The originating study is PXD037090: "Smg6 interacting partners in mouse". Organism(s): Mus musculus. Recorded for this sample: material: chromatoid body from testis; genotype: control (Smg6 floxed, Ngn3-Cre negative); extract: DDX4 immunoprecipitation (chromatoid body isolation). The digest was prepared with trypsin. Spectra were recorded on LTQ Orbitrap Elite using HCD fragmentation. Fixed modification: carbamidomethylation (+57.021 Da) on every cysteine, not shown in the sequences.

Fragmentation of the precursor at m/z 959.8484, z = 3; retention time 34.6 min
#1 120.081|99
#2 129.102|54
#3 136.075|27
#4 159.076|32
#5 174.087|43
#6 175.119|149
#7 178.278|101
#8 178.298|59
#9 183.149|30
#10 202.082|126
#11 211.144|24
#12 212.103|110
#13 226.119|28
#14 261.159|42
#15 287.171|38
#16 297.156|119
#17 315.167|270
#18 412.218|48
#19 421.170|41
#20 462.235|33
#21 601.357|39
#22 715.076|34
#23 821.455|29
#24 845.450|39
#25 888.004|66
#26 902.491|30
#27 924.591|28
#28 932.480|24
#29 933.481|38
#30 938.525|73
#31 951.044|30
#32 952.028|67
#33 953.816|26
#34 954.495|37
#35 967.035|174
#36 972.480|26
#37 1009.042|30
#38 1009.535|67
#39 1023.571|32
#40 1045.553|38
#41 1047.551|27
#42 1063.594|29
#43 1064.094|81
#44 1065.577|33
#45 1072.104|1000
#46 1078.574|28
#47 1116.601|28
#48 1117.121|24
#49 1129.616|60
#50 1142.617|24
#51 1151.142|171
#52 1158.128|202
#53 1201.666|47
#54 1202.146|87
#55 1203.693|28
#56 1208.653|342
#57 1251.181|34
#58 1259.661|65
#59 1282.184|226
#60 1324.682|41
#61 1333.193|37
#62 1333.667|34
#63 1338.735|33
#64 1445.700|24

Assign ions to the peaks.
120.081 -> imm F | 159.076 -> TG internal | 174.087 -> a2 | 175.119 -> y1 | 183.149 -> PL-CO internal | 202.082 -> b2 | 211.144 -> PL internal | 261.159 -> LF internal | 287.171 -> a3 | 297.156 -> b3-H2O | 315.167 -> b3 | 421.170 -> FTGD internal | 462.235 -> b4 | 888.004 -> y15^2+ | 924.591 -> y8 | 938.525 -> y16^2+ | 967.035 -> y17^2+ | 1023.571 -> y18^2+ | 1063.594 -> y19-NH3^2+ | 1072.104 -> y19^2+ | 1129.616 -> y20^2+ | 1158.128 -> y21^2+ | 1208.653 -> y22^2+ | 1282.184 -> y23^2+ | 1338.735 -> y24^2+

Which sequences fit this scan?
- NSLFTGDPLGTGQFSFQRPLLVLVDR [near certain]

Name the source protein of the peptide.
Sec1 family domain-containing protein 1 (Scfd1, Q8BRF7), residues 235 to 260.

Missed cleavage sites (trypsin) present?
Zero missed sites.